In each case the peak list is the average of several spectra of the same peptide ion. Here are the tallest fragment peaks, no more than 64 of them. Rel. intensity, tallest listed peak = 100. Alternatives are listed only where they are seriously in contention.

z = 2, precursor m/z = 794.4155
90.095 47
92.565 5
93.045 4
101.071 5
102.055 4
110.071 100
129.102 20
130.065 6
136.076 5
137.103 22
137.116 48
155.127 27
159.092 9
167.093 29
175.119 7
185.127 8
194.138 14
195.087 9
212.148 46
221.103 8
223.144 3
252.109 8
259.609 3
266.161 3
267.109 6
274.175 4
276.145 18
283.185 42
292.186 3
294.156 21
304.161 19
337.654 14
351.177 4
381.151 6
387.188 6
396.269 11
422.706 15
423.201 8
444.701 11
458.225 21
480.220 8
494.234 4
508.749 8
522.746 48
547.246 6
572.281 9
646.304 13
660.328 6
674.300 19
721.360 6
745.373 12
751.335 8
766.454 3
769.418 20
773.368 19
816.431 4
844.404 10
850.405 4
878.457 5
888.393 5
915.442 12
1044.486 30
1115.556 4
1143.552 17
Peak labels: 294.156: b3 +GVH, 423.201: b4 +E, 480.220: b5 +G, 674.300: b6 +H(+57.02), 773.368: b7 +V, 387.188: b7(2+), 844.404: b8 +A, 422.706: b8(2+), 915.442: b9 +A, 458.225: b9(2+), 1044.486: b10 +E, 522.746: b10(2+), 1143.552: b11 +V, 572.281: b11(2+), 276.145: b3-H2O, 129.102: a2, 266.161: a3, 646.304: a6, 745.373: a7, 1115.556: a11, 185.127: internal IA, 252.109: internal GH(+57.02), 267.109: internal HE, 351.177: internal GH(+57.02)V, 381.151: internal EGH(+57.02), 102.055: immonium E, 110.071: immonium H
Candidates, best first:
1. GVHEGH(+57.02)VAAEVIAGK(+57.02) (0.95)
Modified residues: carbamidomethylation on H6 and carbamidomethylation on K15; Chemical formula: C68H110N22O22; Calculated monoisotopic mass: 1586.8165 Da; Share of listed intensity explained: 48%; Bonds covered: 9 of 14; Species: Escherichia coli

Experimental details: The specimen is from Escherichia coli. For these spectra the fragmentation method was HCD.